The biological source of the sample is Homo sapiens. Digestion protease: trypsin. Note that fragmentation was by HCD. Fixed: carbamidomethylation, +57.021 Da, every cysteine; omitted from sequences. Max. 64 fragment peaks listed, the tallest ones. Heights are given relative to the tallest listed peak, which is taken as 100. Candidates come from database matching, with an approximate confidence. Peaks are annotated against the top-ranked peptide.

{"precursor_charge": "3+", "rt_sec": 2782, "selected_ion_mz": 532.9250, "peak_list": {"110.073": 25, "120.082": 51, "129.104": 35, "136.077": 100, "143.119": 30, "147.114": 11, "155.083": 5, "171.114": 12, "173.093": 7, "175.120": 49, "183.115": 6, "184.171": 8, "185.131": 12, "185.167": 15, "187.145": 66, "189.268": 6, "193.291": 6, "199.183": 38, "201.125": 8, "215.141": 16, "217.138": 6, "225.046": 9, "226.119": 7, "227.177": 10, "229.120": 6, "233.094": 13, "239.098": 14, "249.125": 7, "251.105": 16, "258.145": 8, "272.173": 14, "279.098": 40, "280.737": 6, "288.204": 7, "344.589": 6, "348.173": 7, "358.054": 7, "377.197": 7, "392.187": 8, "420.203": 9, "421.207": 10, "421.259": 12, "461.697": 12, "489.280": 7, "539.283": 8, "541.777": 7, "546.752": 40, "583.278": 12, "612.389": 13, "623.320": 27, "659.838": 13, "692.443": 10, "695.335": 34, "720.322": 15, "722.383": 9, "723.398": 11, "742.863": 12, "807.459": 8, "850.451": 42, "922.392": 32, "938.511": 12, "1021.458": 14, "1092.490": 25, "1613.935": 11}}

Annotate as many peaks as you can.
110.073 immonium H
136.077 immonium Y
175.120 y1
251.105 a2
258.145 int AVS
279.098 b2
392.187 b3
420.203 y4
461.697 y8²⁺
546.752 y10²⁺
659.838 y12²⁺
720.322 y6
922.392 y8
1021.458 y9
1092.490 y10

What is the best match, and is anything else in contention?
YDLIAVSN(deam)HYGGMR
ID confidence: 0.99

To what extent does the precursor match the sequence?
Since the calculated m/z is 532.9207, the error works out to +8.1 ppm.

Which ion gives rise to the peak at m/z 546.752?
The signal at m/z 546.752 is annotated y10²⁺: the last 10 residues (AVSNHYGGMR), charge 2+.

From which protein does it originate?
Ubiquitin carboxyl-terminal hydrolase 11 (USP11, P51784), residues 872 to 885.

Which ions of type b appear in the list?
b2 and b3.